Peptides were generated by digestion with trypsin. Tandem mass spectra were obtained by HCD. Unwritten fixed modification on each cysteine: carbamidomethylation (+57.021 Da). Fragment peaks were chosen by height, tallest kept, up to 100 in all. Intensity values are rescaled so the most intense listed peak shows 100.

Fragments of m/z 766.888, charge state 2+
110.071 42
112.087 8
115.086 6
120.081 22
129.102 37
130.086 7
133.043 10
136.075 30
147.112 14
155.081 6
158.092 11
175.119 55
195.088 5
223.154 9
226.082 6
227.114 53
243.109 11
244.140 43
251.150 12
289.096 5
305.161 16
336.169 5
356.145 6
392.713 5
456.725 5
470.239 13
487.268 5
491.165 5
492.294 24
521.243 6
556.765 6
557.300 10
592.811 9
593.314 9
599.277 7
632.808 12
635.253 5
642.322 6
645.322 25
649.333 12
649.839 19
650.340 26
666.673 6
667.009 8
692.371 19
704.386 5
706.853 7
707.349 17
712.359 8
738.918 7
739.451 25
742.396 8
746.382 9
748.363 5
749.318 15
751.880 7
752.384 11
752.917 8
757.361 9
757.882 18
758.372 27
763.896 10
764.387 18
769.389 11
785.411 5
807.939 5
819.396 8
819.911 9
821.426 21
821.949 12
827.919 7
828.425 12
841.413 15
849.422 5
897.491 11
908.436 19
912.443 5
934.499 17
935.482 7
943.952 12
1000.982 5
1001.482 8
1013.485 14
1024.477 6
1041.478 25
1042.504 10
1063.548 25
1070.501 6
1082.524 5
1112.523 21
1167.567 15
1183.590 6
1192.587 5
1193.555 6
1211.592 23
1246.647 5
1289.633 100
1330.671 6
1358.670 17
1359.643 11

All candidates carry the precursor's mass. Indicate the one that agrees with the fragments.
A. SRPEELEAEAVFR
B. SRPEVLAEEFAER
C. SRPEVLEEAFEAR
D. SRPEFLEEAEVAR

A

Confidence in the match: 99%
Peaks accounted for: imm(R-NH3) = 112.09, imm(F) = 120.08, y(1)-NH3 = 158.09, y(1) = 175.12, b(2)-NH3 = 227.11, b(2) = 244.14, y(2)-NH3 = 305.16, int(PEE) = 356.15, b(8)^2 = 456.73, b(4) = 470.24, y(4) = 492.29, b(9)^2 = 521.24, b(10)^2 = 556.77, b(5) = 599.28, y(11)^2 = 645.32, y(6) = 692.37, b(6) = 712.36, precursor-H2O^2 = 757.88, precursor-NH3^2 = 758.37, y(7) = 821.43, b(7) = 841.41, b(8) = 912.44, y(8) = 934.50, a(9) = 1013.49, b(9)-NH3 = 1024.48, b(9) = 1041.48, y(9) = 1063.55, b(10) = 1112.52, a(11) = 1183.59, y(10) = 1192.59, b(11) = 1211.59, y(11) = 1289.63, a(12) = 1330.67, b(12) = 1358.67